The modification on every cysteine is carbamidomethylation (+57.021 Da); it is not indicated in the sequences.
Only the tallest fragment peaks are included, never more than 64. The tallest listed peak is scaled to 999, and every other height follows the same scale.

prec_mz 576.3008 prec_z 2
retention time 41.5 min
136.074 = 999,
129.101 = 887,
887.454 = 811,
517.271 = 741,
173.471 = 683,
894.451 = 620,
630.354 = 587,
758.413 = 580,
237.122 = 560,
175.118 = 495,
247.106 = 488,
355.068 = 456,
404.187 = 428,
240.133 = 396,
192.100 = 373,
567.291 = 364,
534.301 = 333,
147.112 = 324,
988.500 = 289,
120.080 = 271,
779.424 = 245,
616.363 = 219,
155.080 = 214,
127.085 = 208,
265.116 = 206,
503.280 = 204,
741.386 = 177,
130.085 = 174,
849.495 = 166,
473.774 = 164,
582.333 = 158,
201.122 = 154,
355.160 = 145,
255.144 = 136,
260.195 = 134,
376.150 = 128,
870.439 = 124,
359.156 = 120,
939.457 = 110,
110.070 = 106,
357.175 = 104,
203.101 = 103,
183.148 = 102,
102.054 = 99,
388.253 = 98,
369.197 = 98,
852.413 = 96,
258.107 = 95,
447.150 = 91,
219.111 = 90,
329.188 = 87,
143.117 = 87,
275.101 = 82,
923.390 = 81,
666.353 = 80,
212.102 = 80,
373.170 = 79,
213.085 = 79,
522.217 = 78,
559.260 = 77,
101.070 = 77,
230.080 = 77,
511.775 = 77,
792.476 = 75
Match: EKDYLDQIK - confident, 99%
Molecular formula: C51H82N12O18; Calculated monoisotopic mass: 1150.5870 Da; Error: +0.0 ppm; Bonds covered: 8 of 8; Precursor neutral mass: 1150.587 Da
Assignments:
- y1 +K, 147.11
- y2 +I, 260.20
- y3 +Q, 388.25
- y4 +D, 503.28
- y5 +L, 616.36
- y6 +Y, 779.42
- y7 +D, 894.45
- y8^2+ +K, 511.78
- b3 +EKD, 373.17
- y1-H2O, 129.10
- y1-NH3, 130.09
- b2-H2O, 240.13
- b3-H2O, 355.16
- a1, 102.05
- p-H2O^2+, 567.29
- LDQ internal, 357.18
- immonium Q, 101.07
- immonium Y, 136.07

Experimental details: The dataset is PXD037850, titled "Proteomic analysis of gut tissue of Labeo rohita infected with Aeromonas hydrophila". Sample origin: Labeo rohita. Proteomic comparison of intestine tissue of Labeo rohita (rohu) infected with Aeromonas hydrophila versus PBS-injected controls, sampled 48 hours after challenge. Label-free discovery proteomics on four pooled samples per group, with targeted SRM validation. The sample: material: intestine tissue; treatment: vehicle (PBS injection); time: 48 hours post infection. Digestion enzyme: trypsin. Spectra from Orbitrap Fusion, fragmentation method HCD.